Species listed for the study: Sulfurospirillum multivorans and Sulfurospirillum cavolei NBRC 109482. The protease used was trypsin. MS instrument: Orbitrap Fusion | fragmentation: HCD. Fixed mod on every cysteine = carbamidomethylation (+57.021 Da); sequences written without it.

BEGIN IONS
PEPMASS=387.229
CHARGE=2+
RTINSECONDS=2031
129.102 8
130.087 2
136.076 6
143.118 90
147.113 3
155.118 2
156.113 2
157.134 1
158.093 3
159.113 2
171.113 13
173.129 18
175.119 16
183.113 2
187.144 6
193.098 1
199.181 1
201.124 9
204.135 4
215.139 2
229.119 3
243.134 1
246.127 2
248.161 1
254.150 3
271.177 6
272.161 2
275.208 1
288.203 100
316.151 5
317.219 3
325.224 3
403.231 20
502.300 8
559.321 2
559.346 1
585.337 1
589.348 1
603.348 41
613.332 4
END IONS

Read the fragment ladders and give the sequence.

Converting the precursor at m/z 387.229 (2+) to neutral mass gives 772.443 Da.

y series read C-terminus first; origin at water plus a proton (19.018):
y1 175.119: +156.101 = R
y2 288.203: +113.084 = L/I
y3 403.231: +115.028 = D
y4 502.300: +99.069 = V
y5 603.348: +101.048 = T
Delta mass, final y ion to intact peptide (MH+): 170.10 = tentatively A + V, or G + L/I, order unknown

b series | from N-terminus | start H+ (1.007):
b2 171.113: +170.106 = tentatively A + V, or G + L/I, order unknown
b3 272.161: +101.048 = T

The steps fix (170.106 Da)TVDLR, where a mass stands for residues that they leave open. Mass does not tell L from I, so L stands for either.

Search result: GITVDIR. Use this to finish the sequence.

170.106: GI, 170.106 by calculation
Calculated mass 772.444 Da; observed 772.443 Da.

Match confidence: 0.99
Identified fragments: 143.12 (a2), 158.09 (y1-17), 171.11 (b2), 173.13 (int(TV-28)), 175.12 (y1), 183.11 (int(TV-18)), 187.14 (int(IT-28)), 201.12 (int(TV)), 215.14 (int(IT)), 229.12 (int(DI)), 254.15 (b3-18), 271.18 (y2-17), 272.16 (b3), 288.20 (y2), 316.15 (int(TVD)), 403.23 (y3), 502.30 (y4), 585.34 (y5-18), 603.35 (y5)